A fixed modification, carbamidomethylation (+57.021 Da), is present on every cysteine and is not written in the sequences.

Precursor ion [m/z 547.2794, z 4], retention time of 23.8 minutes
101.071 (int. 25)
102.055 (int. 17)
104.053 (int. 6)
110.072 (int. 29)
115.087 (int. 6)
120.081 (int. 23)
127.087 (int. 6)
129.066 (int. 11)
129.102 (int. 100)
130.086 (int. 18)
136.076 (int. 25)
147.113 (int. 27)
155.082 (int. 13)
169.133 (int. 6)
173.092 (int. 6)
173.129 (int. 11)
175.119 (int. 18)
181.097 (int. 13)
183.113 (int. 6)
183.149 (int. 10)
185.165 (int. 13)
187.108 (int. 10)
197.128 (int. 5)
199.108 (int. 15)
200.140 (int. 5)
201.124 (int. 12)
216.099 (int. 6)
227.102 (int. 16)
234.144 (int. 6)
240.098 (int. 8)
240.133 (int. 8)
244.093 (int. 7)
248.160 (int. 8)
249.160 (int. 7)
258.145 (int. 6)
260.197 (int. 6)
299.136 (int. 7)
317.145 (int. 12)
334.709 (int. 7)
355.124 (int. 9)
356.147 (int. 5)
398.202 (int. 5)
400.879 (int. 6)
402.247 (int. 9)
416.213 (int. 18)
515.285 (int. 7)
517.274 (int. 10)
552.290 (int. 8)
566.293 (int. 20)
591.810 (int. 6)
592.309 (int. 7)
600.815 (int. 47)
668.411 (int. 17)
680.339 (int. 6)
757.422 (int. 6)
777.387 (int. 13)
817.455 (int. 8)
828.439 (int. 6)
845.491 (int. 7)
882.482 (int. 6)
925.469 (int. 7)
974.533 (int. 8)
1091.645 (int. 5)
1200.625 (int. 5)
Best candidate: TSQVVEQDVPEEVDRAKEK (prob. 0.90)
Mass error: +1.0 ppm
Explained intensity: 43%
Protein match: Zinc fingers and homeoboxes protein 2 (ZHX2, Q9Y6X8)
Protein positions: 15-33
Organism: Homo sapiens
Fragment matches:
  101.071 immonium Q
  102.055 immonium E
  129.102 y(1)-18
  130.086 y(1)-17
  147.113 y(1)
  258.145 y(2)-18
  299.136 b(3)-18
  317.145 b(3)
  356.147 PEE internal
  398.202 b(4)-18
  400.879 y(10)^3
  416.213 b(4)
  515.285 b(5)
  552.290 y(9)^2
  591.810 y(10)-18^2
  592.309 y(10)-17^2
  600.815 y(10)^2
  845.491 y(7)
  974.533 y(8)
  1200.625 y(10)

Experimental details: The sample was taken from Homo sapiens. Peptides were generated by digestion with trypsin. Spectra were acquired by HCD fragmentation.